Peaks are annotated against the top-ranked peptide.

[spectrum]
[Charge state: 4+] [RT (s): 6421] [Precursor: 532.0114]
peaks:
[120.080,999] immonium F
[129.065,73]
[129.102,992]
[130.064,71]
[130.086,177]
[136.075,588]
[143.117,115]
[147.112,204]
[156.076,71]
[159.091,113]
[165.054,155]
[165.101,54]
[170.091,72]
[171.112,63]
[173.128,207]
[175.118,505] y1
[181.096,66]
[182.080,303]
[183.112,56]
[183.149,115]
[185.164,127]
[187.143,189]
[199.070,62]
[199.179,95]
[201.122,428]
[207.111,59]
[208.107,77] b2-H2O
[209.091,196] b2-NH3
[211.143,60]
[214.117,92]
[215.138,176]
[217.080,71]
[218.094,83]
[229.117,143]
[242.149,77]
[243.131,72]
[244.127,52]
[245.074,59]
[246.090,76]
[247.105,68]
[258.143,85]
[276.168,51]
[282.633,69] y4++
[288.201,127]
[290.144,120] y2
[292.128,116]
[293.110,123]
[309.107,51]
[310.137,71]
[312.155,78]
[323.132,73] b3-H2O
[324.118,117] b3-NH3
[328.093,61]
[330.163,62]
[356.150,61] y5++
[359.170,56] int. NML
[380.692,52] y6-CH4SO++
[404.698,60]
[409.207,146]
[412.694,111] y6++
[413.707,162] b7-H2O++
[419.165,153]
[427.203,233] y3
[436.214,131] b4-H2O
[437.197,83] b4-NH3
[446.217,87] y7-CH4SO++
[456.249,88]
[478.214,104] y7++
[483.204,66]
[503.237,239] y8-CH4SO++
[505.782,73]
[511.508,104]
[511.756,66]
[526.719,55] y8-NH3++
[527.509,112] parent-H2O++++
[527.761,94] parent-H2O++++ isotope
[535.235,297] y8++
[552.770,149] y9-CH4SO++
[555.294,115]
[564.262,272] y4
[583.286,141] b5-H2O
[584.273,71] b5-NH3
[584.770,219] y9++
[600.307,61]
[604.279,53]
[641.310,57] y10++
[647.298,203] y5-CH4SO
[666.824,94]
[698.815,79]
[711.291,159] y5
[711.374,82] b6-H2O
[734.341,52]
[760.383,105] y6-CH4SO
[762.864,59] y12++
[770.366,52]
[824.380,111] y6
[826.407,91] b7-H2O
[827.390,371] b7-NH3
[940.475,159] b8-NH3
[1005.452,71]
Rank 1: QPDLFKDIVNMLM[+15.9949]HHDR
Confidence: 99%
Not ruled out: n/a
Mods: oxidation on M13
Calculated monoisotopic mass: 2124.0245 Da
Error: -3.7 ppm
Bond coverage: 11 of 16
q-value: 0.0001

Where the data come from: Species of origin: Mus musculus. Sample details: strain: C57BL/6J; material: quadriceps muscle; extract: multiplexed kinase inhibitor bead enrichment. The peptides result from digestion with trypsin. Recorded with HCD fragmentation (instrument: Q Exactive HF).